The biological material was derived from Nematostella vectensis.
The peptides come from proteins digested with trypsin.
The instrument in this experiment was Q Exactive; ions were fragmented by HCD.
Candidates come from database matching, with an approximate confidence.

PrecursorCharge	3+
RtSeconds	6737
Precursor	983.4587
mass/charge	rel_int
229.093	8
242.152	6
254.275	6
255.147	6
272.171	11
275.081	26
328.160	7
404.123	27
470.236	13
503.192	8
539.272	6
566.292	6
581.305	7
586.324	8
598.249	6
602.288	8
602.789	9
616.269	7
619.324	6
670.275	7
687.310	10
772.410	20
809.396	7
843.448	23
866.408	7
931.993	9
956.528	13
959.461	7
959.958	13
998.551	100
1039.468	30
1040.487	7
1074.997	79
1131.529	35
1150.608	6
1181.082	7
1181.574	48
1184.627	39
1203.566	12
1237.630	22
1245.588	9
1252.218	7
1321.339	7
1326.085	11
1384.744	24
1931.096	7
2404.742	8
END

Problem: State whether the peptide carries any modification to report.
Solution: Yes, report carbamidomethylation on C4, carbamidomethylation on C9 and carbamidomethylation on H17.

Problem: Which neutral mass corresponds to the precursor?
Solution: Computed: 2947.354 Da. Method: (m/z − 1.00728) × 3.

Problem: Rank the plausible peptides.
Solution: AINC[Carbamidomethyl]EVIAC[Carbamidomethyl]SVDSEYSH[Carbamidomethyl]LAWTNVPR (confidence 0.90)

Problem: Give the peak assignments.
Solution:
mz,ion
255.147,y2-NH3
272.171,y2
275.081,internal NC[Carbamidomethyl]
404.123,internal NC[Carbamidomethyl]E
503.192,internal NC[Carbamidomethyl]EV
586.324,y5
619.324,y10++
670.275,b6-NH3
687.310,b6
772.410,y6
843.448,y7
866.408,y14++
956.528,y8
959.461,y16++
959.958,y16++ 13C
1039.468,y17++
1074.997,y18++
1131.529,y19++
1150.608,y9
1181.082,y20++
1237.630,y10
1245.588,y21++

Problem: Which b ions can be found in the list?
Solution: b6.

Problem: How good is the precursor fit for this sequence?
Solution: Theoretical m/z 983.4604; mass error -1.7 ppm.